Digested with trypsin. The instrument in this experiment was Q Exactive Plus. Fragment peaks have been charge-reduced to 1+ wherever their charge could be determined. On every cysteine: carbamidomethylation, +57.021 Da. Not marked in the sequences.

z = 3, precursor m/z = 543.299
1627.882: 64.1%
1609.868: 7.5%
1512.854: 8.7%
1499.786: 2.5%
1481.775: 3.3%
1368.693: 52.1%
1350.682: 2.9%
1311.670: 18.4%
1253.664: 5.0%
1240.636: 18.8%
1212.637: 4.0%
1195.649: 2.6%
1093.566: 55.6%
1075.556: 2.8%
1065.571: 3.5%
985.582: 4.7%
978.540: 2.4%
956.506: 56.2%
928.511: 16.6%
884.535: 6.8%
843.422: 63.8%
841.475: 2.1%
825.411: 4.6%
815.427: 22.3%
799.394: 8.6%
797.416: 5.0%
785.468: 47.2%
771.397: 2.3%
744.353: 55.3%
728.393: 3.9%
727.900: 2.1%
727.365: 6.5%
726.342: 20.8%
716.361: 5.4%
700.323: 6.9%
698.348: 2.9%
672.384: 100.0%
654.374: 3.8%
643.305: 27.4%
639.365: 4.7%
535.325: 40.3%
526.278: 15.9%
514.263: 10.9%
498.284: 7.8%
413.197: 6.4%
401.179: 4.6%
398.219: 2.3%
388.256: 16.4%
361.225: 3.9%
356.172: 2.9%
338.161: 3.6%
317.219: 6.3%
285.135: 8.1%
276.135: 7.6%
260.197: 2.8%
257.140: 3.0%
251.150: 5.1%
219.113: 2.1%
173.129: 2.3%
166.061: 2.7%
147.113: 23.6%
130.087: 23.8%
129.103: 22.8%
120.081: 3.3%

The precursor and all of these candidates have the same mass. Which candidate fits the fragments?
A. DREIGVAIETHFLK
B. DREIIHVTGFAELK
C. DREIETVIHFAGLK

Option: C; peptide: DREIETVIHFAGLK. Ion types: b and y; matched: 7 for A, 7 for B and 21 for C.

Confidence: firm
What each peak is: 672.384 (y6) | 1627.882 (precursor) | 843.422 (b7) | 956.506 (b8) | 1093.566 (b9) | 744.353 (b6) | 1368.693 (b12) | 785.468 (y7) | 535.325 (y5) | 643.305 (b5) | 130.087 (y1-NH3) | 147.113 (y1) | 129.103 (y1-H2O) | 815.427 (a7) | 726.342 (b6-H2O) | 1240.636 (b10) | 1311.670 (b11) | 928.511 (a8) | 388.256 (y4) | 514.263 (b4) | 1512.854 (y13) | 285.135 (internal-HF) | 276.135 (internal-FAG) | 884.535 (y8) | 413.197 (internal-HFAG) | 317.219 (y3) | 716.361 (a6) | 251.150 (internal-IH) | 985.582 (y9) | 401.179 (b3) | 825.411 (b7-H2O) | 1212.637 (a10) | 1065.571 (a9) | 120.081 (Imm-F) | 1481.775 (b13) | 257.140 (internal-HF-CO) | 1350.682 (b12-H2O) | 356.172 (internal-HFA) | 260.197 (y2) | 1075.556 (b9-H2O) | 398.219 (internal-IHF) | 219.113 (internal-FA)